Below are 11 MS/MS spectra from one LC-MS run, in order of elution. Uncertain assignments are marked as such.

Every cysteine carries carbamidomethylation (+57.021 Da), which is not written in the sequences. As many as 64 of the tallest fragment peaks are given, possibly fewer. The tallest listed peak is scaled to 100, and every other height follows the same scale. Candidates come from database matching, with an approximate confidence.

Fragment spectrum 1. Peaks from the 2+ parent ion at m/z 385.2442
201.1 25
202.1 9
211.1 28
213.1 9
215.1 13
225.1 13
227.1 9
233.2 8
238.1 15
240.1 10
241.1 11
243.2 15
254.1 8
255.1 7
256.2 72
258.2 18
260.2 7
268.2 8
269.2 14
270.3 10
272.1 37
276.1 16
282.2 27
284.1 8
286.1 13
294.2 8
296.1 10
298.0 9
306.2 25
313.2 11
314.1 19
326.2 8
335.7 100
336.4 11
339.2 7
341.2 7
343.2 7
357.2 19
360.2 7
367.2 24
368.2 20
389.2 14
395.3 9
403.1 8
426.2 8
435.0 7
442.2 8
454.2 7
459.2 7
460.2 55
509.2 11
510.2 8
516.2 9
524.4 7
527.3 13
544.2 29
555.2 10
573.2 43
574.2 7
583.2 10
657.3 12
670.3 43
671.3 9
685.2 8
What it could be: no peptide assigned
Observed mass: 768.474 Da

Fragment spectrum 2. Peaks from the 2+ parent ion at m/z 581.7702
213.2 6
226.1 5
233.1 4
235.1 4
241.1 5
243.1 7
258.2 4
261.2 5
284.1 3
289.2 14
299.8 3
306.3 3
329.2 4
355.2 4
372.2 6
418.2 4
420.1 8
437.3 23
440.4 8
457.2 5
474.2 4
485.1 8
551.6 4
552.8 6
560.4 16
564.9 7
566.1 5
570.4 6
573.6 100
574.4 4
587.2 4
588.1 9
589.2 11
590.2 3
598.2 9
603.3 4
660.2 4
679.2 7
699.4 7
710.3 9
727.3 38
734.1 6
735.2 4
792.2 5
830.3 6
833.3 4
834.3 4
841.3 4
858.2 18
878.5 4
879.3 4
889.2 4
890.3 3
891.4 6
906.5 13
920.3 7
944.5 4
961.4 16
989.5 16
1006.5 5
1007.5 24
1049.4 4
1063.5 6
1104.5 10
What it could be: {"NQWMELADR": "40%", "something else": "60%"}
Observed mass: 1161.526 Da
Assigned peaks: b2-NH3 = 226.1, b2 = 243.1, y4-NH3 = 457.2, y4 = 474.2, b4 = 560.4, precursor-NH3 2+ = 573.6, y5 = 603.3, y7 = 920.3

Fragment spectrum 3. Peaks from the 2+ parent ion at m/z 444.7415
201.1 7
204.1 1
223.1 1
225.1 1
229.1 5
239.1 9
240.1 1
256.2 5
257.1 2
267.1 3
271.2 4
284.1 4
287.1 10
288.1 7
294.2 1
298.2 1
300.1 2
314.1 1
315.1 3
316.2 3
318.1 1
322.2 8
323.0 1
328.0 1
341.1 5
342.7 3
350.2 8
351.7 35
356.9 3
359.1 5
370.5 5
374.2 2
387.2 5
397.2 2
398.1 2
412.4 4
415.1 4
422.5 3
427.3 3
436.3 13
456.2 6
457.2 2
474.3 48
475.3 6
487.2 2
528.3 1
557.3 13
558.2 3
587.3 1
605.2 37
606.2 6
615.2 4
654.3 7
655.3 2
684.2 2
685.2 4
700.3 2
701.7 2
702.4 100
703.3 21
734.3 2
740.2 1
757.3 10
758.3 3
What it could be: {"WPMSVLR": "90%"}
Backbone bonds with an ion: 4 of 6; Observed mass: 887.468 Da
Assigned peaks: a2 = 256.2, y2-NH3 = 271.2, b2 = 284.1, y2 = 288.1, y6 2+ = 351.7, b3 = 415.1, y4-H2O = 456.2, y4 = 474.3, y4 13C = 475.3, y5 = 605.2, y5 13C = 606.2, y6 = 702.4, y6 13C = 703.3

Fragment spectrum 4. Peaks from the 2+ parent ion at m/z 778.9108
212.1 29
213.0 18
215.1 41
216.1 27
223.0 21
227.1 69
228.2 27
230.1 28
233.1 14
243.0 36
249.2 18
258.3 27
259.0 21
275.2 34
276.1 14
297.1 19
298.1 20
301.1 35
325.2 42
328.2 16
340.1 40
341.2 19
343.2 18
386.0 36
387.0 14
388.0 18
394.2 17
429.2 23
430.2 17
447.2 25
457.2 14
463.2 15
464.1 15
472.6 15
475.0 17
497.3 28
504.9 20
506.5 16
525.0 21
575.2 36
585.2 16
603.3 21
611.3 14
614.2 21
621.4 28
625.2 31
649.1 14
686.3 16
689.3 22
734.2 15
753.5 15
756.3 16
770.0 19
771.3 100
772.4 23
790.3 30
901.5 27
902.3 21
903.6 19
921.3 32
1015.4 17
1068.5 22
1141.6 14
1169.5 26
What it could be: unknown
Observed mass: 1555.807 Da

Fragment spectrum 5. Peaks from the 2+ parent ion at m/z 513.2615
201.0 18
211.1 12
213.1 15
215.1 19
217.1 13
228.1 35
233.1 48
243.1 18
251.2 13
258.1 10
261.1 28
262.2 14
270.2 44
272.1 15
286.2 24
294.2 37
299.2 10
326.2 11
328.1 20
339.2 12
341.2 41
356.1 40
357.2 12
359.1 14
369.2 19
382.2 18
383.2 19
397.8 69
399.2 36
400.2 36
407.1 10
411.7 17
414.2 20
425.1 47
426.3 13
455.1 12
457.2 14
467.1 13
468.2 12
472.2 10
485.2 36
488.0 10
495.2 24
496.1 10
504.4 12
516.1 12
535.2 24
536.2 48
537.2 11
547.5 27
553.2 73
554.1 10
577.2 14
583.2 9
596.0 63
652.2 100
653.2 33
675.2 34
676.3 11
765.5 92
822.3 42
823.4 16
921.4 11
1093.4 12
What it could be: {"EMIVQMFK": "90%"}
Backbone bonds with an ion: 5 of 7; Observed mass: 1024.508 Da
Assigned peaks: a2 = 233.1, b2-H2O = 243.1, b2 = 261.1, y2 = 294.2, b3-H2O = 356.1, b3-H2O 13C = 357.2, y6 2+ = 383.2, y3-H2O = 407.1, y3 = 425.1, y3 13C = 426.3, b4-H2O = 455.1, precursor-H2O 2+ = 504.4, y4 = 553.2, y4 13C = 554.1, b5-H2O = 583.2, y5 = 652.2, y5 13C = 653.2, y6 = 765.5

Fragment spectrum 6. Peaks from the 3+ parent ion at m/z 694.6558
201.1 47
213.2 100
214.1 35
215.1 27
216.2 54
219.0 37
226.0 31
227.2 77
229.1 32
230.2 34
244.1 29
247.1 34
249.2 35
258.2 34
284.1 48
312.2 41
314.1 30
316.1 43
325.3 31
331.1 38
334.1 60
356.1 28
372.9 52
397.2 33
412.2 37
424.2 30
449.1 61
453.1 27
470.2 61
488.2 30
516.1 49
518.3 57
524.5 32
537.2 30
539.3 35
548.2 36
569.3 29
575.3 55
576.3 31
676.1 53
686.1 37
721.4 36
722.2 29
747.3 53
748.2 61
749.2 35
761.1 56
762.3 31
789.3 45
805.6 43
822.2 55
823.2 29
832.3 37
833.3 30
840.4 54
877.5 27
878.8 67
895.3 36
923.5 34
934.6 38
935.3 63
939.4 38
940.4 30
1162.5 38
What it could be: unknown
Observed mass: 2080.946 Da

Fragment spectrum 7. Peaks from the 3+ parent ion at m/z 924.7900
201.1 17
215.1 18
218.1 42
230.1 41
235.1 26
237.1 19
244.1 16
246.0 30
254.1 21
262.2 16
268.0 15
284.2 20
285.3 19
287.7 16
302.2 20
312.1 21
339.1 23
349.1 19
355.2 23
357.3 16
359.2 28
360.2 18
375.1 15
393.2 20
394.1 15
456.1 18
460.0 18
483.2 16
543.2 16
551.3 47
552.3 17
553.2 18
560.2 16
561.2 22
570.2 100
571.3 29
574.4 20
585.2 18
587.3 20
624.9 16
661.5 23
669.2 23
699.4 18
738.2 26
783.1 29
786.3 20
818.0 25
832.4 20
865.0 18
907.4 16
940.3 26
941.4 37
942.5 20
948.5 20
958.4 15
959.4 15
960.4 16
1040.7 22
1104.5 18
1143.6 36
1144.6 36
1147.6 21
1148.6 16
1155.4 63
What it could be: unidentified
Observed mass: 2771.348 Da

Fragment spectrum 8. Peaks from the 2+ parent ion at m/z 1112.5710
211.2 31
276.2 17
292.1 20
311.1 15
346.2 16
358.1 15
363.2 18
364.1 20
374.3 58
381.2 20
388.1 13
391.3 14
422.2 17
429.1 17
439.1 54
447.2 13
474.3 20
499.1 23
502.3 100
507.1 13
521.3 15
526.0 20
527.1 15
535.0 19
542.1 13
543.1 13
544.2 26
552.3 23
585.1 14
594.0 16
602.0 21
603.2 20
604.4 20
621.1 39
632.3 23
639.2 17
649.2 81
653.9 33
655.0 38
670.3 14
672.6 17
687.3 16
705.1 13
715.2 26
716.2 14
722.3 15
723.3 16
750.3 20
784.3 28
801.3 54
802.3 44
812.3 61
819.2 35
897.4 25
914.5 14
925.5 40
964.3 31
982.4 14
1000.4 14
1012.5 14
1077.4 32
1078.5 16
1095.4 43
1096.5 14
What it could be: no peptide assigned
Observed mass: 2223.127 Da

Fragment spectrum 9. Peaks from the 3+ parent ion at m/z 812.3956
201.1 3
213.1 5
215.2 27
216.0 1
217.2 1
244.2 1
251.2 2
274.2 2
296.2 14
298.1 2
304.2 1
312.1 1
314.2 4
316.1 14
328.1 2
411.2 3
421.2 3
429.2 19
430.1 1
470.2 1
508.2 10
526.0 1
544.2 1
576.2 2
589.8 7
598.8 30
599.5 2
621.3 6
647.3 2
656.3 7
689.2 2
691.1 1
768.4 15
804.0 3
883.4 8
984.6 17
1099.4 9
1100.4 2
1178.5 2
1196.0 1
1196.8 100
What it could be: unknown
Observed mass: 2434.165 Da

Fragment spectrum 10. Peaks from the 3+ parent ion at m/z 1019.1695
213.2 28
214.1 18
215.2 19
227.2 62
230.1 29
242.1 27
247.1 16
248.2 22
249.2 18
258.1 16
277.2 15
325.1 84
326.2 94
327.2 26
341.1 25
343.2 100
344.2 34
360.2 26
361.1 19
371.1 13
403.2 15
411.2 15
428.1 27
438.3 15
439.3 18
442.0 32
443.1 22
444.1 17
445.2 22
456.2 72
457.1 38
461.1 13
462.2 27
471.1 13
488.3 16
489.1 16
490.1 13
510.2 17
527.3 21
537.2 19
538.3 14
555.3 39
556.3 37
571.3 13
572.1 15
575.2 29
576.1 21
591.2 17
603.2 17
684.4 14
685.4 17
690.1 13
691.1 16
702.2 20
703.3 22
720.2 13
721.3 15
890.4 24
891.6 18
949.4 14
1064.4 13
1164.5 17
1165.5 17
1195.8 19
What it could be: not identified
Observed mass: 3054.487 Da

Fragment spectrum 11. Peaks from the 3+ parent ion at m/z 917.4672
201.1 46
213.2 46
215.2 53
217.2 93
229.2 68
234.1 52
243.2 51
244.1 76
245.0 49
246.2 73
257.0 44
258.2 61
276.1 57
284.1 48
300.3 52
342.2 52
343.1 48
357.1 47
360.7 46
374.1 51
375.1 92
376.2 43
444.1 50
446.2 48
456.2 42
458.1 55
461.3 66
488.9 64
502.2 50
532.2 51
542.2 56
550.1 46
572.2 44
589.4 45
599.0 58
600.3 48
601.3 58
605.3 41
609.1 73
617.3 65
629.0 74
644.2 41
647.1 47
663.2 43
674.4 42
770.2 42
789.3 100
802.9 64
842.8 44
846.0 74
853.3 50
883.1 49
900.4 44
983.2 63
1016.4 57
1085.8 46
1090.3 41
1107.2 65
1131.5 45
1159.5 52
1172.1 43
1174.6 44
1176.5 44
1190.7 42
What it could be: {"VAYVVTSGGANCLTTGKALQGTDPNQK": "30%", "something else": "70%"}
Observed mass: 2749.380 Da
Assigned peaks: b5 = 532.2, y5 = 601.3, b13 2+ = 647.1, y23 2+ = 1159.5

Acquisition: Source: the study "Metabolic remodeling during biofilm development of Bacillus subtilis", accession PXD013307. In terms of species, the sample is from Bacillus subtilis subsp. subtilis NCIB 3610 = ATCC 6051 = DSM 10. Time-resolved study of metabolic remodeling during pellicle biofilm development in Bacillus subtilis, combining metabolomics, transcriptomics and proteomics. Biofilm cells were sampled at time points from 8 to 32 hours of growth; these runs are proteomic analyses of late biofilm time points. Proteolytic enzyme: trypsin. Ions fragmented via HCD. Fragment masses are of low resolution, good to about 0.5 m/z.